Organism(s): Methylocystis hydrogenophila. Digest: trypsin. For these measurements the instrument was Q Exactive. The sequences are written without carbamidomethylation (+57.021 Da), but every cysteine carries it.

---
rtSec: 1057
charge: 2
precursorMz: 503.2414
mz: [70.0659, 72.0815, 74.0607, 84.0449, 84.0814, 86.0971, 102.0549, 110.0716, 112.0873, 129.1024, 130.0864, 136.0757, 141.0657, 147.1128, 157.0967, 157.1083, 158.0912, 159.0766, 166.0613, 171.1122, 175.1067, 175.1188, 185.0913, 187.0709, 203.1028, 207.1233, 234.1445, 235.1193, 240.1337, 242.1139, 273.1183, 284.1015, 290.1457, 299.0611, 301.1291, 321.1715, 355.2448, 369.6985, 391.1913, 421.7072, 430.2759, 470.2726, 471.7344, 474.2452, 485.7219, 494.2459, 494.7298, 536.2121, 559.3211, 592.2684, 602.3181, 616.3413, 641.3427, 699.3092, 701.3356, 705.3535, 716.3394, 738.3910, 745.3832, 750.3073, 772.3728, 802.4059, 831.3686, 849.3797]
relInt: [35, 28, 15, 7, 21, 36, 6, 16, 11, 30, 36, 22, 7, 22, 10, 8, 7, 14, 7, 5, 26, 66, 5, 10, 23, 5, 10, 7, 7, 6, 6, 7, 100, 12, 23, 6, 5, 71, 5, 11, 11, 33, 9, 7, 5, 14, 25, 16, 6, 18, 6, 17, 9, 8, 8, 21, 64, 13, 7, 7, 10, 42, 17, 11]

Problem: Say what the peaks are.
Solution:
m/z 72.0815: Imm-V
m/z 112.0873: Imm-R-NH3
m/z 157.1083: y1-H2O
m/z 158.0912: y1-NH3
m/z 175.1188: y1
m/z 273.1183: y2-NH3
m/z 290.1457: y2
m/z 355.2448: b3
m/z 470.2726: b4
m/z 494.7298: precursor-NH3 2+
m/z 536.2121: y4
m/z 699.3092: b6-NH3
m/z 716.3394: b6
m/z 750.3073: y6
m/z 831.3686: b7
m/z 849.3797: y7

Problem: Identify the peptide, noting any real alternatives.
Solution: {"RVVDMN[+0.9840]DR": "99%"}

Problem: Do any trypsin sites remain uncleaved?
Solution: The peptide has 1, after R1.

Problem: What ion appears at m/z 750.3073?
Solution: mz=750.3073; ion=y6; description=the last 6 residues (VDMNDR), charge 1+

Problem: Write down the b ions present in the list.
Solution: b3, b4, b6 and b7.

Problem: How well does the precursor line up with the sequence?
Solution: theoretical_mz=503.2427; error=-2.7 ppm.